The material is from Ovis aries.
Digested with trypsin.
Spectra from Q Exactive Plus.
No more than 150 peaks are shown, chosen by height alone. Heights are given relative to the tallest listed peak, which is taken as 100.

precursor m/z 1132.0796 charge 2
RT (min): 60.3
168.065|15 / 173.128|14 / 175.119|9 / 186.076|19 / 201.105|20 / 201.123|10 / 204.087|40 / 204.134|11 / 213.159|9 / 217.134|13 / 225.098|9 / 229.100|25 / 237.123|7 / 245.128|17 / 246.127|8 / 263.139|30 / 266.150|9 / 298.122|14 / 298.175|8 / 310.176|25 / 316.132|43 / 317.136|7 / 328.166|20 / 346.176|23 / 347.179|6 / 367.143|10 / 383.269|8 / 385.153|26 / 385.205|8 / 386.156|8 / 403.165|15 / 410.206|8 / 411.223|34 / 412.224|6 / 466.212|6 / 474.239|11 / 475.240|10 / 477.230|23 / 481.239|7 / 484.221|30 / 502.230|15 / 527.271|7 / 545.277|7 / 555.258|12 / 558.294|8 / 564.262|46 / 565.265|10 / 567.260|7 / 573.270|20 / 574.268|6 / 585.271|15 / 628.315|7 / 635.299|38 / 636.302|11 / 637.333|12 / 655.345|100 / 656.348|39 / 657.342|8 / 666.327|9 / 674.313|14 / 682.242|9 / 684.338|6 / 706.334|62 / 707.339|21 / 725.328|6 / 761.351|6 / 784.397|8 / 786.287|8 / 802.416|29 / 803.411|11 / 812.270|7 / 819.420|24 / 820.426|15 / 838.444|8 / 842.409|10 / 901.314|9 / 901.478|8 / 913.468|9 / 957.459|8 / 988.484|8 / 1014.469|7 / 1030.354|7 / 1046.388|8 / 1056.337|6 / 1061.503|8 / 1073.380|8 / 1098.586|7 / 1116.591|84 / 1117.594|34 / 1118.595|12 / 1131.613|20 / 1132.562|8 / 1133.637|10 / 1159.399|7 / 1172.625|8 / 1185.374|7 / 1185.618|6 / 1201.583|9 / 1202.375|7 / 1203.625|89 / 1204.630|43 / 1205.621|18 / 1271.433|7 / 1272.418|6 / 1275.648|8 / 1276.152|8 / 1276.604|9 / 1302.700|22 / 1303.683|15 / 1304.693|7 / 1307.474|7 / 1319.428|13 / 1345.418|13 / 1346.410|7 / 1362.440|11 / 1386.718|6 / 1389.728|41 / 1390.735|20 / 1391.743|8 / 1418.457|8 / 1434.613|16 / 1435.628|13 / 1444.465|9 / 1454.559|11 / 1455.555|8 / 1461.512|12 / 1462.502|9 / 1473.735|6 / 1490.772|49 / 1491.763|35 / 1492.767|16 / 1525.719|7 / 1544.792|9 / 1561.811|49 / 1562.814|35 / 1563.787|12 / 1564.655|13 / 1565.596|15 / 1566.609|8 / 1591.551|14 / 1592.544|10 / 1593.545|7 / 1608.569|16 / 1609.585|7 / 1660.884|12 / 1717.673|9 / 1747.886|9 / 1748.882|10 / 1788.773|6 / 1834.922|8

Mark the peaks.
mz,ion
204.13,y2
477.23,y5
564.26,y6
635.30,y7
706.33,y8
819.42,y9
1116.59,y12
1203.63,y13
1302.70,y14
1389.73,y15
1490.77,y16
1561.81,y17
1660.88,y18
1747.89,y19
1834.92,y20
201.12,b2
298.18,b3
1098.59,y12-H2O
1185.62,y13-H2O
1473.74,y16-NH3
1544.79,y17-NH3
585.27,b6-H2O
684.34,b7-H2O
173.13,a2
298.12,internal-PMS-H2O
316.13,internal-PMS
403.17,internal-PMSS
502.23,internal-PMSSV
573.27,internal-PMSSVA
317.14,internal-PMS M+1
565.27,y6 M+1
574.27,internal-PMSSVA M+1
636.30,y7 M+1
707.34,y8 M+1
820.43,y9 M+1
1117.59,y12 M+1
1118.60,y12 M+2
1204.63,y13 M+1
1390.74,y15 M+1
1391.74,y15 M+2
1491.76,y16 M+1
1492.77,y16 M+2
1562.81,y17 M+1
1748.88,y19 M+1

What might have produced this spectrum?
TVPMSSVATSVSPSLIAASGTDGK (99%)

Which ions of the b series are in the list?
b2 and b3.